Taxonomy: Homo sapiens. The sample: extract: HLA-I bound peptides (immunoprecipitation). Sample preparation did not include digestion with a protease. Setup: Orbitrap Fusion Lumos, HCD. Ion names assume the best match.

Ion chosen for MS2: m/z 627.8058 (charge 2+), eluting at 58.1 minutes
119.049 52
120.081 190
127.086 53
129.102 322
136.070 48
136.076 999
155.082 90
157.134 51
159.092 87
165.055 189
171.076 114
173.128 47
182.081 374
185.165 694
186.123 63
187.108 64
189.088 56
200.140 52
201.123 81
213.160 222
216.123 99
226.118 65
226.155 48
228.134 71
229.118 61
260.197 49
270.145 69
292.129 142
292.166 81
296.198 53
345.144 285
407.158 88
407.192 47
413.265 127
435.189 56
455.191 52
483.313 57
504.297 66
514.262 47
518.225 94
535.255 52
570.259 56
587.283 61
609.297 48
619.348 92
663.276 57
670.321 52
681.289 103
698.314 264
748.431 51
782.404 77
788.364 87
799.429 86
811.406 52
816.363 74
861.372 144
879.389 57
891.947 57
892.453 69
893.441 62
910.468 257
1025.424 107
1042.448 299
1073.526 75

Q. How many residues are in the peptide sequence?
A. Length: 9 residues.

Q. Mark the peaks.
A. 136.076: Y immonium | 185.165: a(2) | 182.081: y(1) | 1042.448: y(7) | 345.144: y(2) | 910.468: b(7) | 213.160: b(2) | 861.372: y(6)-H2O | 292.129: internal-YQ | 1025.424: y(7)-NH3 | 619.348: b(5) | 407.158: internal-DYQ | 292.166: internal-YK | 782.404: b(6) | 1073.526: b(8) | 892.453: b(7)-H2O | 893.441: b(7)-NH3 | 879.389: y(6) | 570.259: internal-YKDY | 455.191: y(3)-H2O | 407.192: internal-YKD

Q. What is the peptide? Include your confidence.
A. VIYKDYQYY, firm

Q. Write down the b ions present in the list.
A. b2, b5, b6, b7 and b8.

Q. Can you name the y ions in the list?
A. y1, y2, y6 and y7.

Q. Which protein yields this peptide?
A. Macrophage mannose receptor 1 (MRC1, P22897), residues 805 to 813.

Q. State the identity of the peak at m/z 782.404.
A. What appears at m/z 782.404 is b(6), namely the first 6 residues (VIYKDY), charge 1+.